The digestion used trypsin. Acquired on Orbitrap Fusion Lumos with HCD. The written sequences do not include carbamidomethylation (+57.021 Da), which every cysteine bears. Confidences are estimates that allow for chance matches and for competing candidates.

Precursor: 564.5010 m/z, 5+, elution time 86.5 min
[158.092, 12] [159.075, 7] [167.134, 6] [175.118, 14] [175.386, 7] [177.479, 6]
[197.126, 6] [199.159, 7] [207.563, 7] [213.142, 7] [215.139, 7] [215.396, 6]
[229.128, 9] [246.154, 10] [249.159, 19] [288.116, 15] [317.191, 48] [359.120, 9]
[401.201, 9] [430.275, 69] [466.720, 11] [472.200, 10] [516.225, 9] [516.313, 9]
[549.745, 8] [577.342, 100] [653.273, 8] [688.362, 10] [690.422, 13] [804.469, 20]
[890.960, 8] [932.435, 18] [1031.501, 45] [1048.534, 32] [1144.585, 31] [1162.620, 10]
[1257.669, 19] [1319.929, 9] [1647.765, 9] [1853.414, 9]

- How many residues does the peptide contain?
  25 residues.

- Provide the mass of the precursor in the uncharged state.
  The m/z less the proton mass (1.00728), all multiplied by 5, is 2817.469 Da.

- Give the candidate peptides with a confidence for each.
  LKDM(+15.99)ALEDVLIITGELDENLFLAAR
Match probability: 0.99

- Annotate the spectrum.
  158.092 = y1-17; 159.075 = int TG; 175.118 = y1; 197.126 = int IT-18; 215.139 = int IT; 229.128 = y2-17; 246.154 = y2; 288.116 = int TGE; 317.191 = y3; 359.120 = int DEN; 401.201 = int ITGE; 430.275 = y4; 466.720 = b8^2; 472.200 = int LDEN; 577.342 = y5; 688.362 = b6; 690.422 = y6; 804.469 = y7; 932.435 = b8; 1031.501 = b9; 1048.534 = y9; 1144.585 = b10; 1257.669 = b11

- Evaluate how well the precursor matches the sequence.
  Error in ppm: -5.2 (calculated m/z 564.5040).

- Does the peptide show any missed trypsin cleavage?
  The number of missed sites is 1: after K2.